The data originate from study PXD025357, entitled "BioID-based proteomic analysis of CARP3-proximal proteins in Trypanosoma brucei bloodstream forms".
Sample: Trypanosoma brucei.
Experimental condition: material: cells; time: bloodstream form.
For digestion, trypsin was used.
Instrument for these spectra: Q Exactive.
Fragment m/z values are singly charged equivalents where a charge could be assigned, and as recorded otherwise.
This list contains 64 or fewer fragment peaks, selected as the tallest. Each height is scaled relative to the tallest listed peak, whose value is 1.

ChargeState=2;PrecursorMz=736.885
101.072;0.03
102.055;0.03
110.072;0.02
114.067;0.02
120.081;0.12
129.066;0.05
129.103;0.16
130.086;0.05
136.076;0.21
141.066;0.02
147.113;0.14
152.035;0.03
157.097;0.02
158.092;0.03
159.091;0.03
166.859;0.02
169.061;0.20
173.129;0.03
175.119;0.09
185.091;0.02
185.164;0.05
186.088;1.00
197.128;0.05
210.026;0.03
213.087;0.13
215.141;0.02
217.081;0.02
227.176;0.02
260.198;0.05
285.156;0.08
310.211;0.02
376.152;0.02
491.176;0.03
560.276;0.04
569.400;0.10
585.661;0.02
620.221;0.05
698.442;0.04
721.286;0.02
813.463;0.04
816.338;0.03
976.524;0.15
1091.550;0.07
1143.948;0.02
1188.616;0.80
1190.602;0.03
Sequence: GQVPDYDEPVILK
Confidence in the match: 0.99
Competing matches: none close
Modifications: none
Calculated monoisotopic mass: 1471.7559 Da
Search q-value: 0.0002
Protein: Developmentally regulated GTP-binding protein, putative (Tb10.6k15.3970, Q38AS7)
Protein positions: 299-311
Taxon: Trypanosoma brucei
Residues whose order the peaks leave open: G1-Q2, P9-I11
Peak annotations: [(101.07, "imm. Q"), (102.06, "imm. E"), (129.10, "y1-H2O"), (130.09, "y1-NH3"), (136.08, "imm. Y"), (147.11, "y1"), (158.09, "a2"), (169.06, "b2-NH3"), (185.09, "int(PD-CO)"), (186.09, "b2"), (197.13, "int(VP)"), (213.09, "int(PD)"), (227.18, "int(IL)"), (260.20, "y2"), (285.16, "b3"), (310.21, "int(PVI)"), (376.15, "int(PDY)"), (491.18, "int(PDYD)"), (569.40, "y5"), (620.22, "int(PDYDE)"), (698.44, "y6"), (813.46, "y7"), (976.52, "y8"), (1091.55, "y9"), (1188.62, "y10")]